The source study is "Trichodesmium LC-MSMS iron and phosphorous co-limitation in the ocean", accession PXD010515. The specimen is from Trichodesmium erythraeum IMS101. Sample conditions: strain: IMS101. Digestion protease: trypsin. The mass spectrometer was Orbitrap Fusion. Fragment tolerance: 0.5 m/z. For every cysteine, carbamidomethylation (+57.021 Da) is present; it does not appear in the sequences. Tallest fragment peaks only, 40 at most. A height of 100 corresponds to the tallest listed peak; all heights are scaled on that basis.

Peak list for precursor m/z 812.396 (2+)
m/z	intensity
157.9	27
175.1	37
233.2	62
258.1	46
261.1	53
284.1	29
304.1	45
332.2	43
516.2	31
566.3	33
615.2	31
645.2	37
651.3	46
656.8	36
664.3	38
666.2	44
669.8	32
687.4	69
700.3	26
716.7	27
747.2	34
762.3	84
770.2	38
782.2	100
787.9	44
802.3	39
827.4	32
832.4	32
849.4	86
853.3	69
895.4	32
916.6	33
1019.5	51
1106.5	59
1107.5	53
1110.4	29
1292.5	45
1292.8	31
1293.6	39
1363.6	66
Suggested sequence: M(ox)LAGESGLSLCSNLR
ID confidence: confident, 99%
Molecular formula: C65H114N20O24S2
Share of listed intensity explained: 37%
Bond coverage: 7 of 14
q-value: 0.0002
From protein: Two component transcriptional regulator, winged helix family (Tery_3164, Q10ZN2)
Protein positions: 66-80
Species: Trichodesmium erythraeum
Order taken from the database: M1-L2, G4-E5, G7-L8, L10-L14
Fragment assignments:
- 175.1: y1
- 762.3: y6
- 849.4: y7
- 1019.5: y9
- 1106.5: y10
- 1292.5: y12
- 1363.6: y13
- 261.1: b2
- 332.2: b3
- 157.9: y1-NH3
- 233.2: a2
- 304.1: a3